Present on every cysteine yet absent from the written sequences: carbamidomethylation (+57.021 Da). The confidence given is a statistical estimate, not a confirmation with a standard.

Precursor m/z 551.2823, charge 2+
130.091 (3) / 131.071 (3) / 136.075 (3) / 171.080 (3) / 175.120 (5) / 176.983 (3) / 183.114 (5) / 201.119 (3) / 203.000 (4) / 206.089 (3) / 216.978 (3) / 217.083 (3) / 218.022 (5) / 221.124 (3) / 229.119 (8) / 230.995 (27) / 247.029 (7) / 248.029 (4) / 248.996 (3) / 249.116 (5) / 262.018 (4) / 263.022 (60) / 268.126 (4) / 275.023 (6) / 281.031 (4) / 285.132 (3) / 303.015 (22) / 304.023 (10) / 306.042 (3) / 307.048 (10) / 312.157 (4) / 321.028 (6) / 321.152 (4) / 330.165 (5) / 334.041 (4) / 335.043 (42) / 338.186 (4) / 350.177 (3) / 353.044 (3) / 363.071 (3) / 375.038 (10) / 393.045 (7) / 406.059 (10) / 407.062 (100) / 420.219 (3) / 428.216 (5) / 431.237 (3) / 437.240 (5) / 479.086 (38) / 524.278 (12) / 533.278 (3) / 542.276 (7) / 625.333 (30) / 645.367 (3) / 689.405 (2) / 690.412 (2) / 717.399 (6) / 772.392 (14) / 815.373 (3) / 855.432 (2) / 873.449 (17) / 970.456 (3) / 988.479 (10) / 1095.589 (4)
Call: LDTFTSVYR
Posterior probability: 0.99
Next best: n/a
Mods: none | Chemical formula: C50H76N12O16 | Error: -0.2 ppm | Intensity explained: 22% | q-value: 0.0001 | Observed mass: 1100.550 Da | Order not fixed by the main ion series: S6-V7
Assigned peaks:
- 625.333: y5
- 873.449: y7
- 772.392: y6
- 524.278: y4
- 988.479: y8
- 229.119: b2
- 542.276: precursor-18^2
- 175.120: y1
- 330.165: b3
- 428.216: y7-18^2
- 321.152: y2-17
- 338.186: y2
- 312.157: b3-18
- 136.075: Y immonium
- 970.456: y8-18
- 420.219: y3-17
- 855.432: y7-18

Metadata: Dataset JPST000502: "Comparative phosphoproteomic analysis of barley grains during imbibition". Sample details: organism: Hordeum vulgare; strain: Golden Promise; material: embryo; extract: phosphopeptide enrichment (HAMMOC, titania). Digestion was done with trypsin. Mass spectrometer used: TripleTOF 5600.